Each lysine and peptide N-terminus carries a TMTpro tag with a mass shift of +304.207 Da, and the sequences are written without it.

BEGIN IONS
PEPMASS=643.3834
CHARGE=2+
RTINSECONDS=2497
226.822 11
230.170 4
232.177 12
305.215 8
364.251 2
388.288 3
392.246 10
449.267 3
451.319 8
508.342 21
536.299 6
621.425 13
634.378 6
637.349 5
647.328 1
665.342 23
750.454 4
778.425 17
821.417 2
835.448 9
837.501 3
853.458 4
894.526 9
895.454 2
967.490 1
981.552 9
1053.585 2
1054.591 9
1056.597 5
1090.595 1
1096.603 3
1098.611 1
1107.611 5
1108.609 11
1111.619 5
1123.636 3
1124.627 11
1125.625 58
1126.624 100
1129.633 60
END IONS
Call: SGSELGK - 99%
Elemental formula: C43[13C]14H98N10[15N]4O18 | Calculated monoisotopic mass: 1284.7535 Da | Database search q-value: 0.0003 | Residues whose order the peaks leave open: none
Assignments: 451.319 y1 +K; 508.342 y2 +G; 621.425 y3 +L; 837.501 y5 +SE; 894.526 y6 +G; 392.246 b1 +S; 449.267 b2 +G; 536.299 b3 +S; 665.342 b4 +E; 778.425 b5 +L; 835.448 b6 +G; 647.328 b4-H2O; 364.251 a1; 637.349 a4; 634.378 precursor-H2O++; 305.215 intact tag

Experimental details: Digestion was done with trypsin. The spectra were recorded on Orbitrap Fusion Lumos.